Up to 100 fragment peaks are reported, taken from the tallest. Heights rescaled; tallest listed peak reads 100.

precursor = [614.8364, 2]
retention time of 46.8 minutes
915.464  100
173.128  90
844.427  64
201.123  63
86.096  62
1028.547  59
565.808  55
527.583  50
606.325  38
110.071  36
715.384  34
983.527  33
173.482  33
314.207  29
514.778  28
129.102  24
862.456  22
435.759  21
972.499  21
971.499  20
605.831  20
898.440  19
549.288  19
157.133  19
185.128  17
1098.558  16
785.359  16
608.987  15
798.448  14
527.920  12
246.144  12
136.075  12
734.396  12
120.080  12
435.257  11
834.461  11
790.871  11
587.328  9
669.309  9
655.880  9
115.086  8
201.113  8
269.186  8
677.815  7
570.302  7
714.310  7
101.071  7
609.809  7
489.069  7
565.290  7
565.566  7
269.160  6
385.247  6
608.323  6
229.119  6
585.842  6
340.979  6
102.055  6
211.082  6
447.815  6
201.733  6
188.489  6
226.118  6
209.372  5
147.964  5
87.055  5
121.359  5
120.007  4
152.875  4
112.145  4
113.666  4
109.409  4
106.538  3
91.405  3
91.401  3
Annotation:
246.144 y2+ +NL
587.328 y5+ +RGQ
715.384 y6+ +Q
844.427 y7+ +E
915.464 y8+ +A
1028.547 y9+ +L
514.778 y9++
201.123 b2+ +SL
314.207 b3+ +L
385.247 b4+ +A
798.448 b7+ +EQR
983.527 b9+ +GQ
549.288 b10++ +N
229.119 y2-NH3+
570.302 y5-NH3+
898.440 y8-NH3+
173.128 a2+
605.831 precursor-H2O++
606.325 precursor-NH3++
157.133 int LA-CO
185.128 int LA
86.096 L/I immonium
87.055 N immonium
101.071 Q immonium
102.055 E immonium
Candidate peptides:
#1 SLLAEQRGQNL (near certain)
Elemental formula: C51H89N17O18; Monoisotopic mass: 1227.6571 Da; Error: +0.9 ppm; Matched intensity: 56%; From protein: Nucleoprotein TPR (TPR, P12270); Location: 804-814; Neutral mass: 1227.658 Da

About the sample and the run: Sample organism: Homo sapiens. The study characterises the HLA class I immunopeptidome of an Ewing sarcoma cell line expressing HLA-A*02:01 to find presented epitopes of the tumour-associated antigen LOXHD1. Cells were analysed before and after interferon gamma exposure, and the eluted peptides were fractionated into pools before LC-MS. Experimental condition: run type: fraction series; strain: SK-N-MC expressing HLA-A*02:01; material: cells; health: Ewing sarcoma; treatment: interferon gamma; dose: 100 IU/mL; time: 24 h; extract: HLA class I peptides (bb7.2 immunoprecipitation); fraction: 6. No protease step here; the peptides were measured undigested. Measured on Orbitrap Fusion (HCD).